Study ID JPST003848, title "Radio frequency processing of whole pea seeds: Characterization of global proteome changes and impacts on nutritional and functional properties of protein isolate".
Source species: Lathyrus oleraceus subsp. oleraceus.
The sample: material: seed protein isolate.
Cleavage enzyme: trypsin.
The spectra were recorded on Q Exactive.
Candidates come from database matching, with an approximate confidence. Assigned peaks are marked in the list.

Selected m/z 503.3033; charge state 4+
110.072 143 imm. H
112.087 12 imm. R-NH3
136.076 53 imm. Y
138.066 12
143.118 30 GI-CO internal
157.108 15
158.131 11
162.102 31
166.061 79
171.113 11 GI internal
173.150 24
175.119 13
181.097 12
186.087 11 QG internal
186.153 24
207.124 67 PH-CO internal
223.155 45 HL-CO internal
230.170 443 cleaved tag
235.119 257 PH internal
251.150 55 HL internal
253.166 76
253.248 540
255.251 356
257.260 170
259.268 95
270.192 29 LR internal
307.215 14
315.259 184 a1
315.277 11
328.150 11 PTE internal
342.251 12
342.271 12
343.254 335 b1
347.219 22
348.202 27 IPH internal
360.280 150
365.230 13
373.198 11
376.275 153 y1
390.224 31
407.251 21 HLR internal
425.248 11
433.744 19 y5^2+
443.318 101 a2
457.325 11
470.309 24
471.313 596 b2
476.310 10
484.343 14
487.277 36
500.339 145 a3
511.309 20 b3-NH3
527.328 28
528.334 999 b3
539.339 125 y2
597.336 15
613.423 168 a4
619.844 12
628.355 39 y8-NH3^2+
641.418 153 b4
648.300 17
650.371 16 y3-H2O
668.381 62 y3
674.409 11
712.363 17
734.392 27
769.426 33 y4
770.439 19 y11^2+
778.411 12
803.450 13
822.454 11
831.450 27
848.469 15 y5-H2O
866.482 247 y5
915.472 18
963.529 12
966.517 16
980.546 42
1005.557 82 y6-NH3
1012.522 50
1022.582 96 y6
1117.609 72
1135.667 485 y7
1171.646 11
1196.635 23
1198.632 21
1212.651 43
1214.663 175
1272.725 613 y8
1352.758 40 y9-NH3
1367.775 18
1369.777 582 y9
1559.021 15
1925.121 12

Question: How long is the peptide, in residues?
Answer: It has 13 residues.

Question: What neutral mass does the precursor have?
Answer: By the relation M = (m/z − 1.00728) × 4, M is 2009.184 Da.

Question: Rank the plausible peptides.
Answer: (+229.16)-IQGIPHLRPTEYK(+229.16), 99%

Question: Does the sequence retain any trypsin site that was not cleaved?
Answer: Count: 0.

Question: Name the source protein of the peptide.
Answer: Large ribosomal subunit protein eL34 (RPL34, P40590, Pisum sativum), residues 51 to 63; it is shared, with other genes numbering 3.